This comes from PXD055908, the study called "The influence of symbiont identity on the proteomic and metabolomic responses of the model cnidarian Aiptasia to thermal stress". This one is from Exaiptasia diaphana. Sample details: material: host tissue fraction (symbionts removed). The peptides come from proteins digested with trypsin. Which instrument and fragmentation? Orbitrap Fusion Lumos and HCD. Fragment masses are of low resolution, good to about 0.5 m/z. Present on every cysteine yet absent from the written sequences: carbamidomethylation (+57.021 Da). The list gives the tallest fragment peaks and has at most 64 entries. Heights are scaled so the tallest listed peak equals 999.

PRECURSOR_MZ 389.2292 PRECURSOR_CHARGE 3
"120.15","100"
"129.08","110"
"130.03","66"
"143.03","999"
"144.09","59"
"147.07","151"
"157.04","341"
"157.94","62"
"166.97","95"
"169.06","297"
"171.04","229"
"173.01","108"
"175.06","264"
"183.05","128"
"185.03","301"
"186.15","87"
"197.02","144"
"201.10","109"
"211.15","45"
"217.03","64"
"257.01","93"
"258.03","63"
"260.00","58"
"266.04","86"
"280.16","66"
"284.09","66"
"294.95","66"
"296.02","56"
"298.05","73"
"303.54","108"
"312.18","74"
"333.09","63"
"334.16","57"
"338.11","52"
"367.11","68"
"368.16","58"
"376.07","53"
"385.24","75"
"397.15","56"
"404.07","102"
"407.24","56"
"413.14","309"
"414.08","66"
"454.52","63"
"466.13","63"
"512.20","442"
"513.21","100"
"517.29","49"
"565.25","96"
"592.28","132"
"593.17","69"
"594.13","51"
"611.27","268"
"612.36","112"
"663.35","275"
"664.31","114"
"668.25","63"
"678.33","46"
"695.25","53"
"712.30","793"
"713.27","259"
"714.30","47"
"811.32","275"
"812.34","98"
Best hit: GISPVTVVTHR, 0.95
Mods: none
Calculated monoisotopic mass: 1164.6615 Da
Precursor error: +3.7 ppm
Explained intensity: 52%
Bonds covered: 9 of 10
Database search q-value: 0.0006
Measured neutral mass: 1164.666 Da
Ion assignments: 143.03 is a2; 157.04 is y1-18; 171.04 is b2; 175.06 is y1; 303.54 is y8^3; 312.18 is y2; 413.14 is y3; 414.08 is y3+i; 512.20 is y4; 513.21 is y4+i; 611.27 is y5; 612.36 is y5+i; 712.30 is y6; 713.27 is y6+i; 811.32 is y7; 812.34 is y7+i